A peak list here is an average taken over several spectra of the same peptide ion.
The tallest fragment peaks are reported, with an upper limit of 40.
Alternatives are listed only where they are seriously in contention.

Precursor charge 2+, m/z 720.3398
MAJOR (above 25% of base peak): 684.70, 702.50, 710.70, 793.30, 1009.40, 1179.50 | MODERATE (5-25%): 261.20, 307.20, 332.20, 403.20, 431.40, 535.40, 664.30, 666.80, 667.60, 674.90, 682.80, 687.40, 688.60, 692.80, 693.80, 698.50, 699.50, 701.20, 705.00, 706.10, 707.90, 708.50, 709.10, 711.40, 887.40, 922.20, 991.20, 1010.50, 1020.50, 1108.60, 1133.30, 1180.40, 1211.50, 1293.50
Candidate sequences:
1) IFAVSEEEDIC[+57.0215]K [99%]
Mods: carbamidomethylation on C11; Elemental formula: C62H98N14O23S; Intensity explained: 51%
Peak assignments: [(307.20, "y2"), (535.40, "y4"), (664.30, "y5"), (793.30, "y6"), (1009.40, "y8"), (1108.60, "y9"), (1179.50, "y10"), (261.20, "b2"), (332.20, "b3"), (431.40, "b4"), (1020.50, "b9"), (1293.50, "b11"), (887.40, "b8-18"), (403.20, "y3-17 or a4"), (711.40, "precursor-18^2+"), (1010.50, "y8 13C"), (1180.40, "y10 13C")]

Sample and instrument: In terms of species, the sample is from Schizosaccharomyces pombe. Which fragmentation method? CID. Low-resolution MS/MS; allow 0.5 m/z on fragment masses.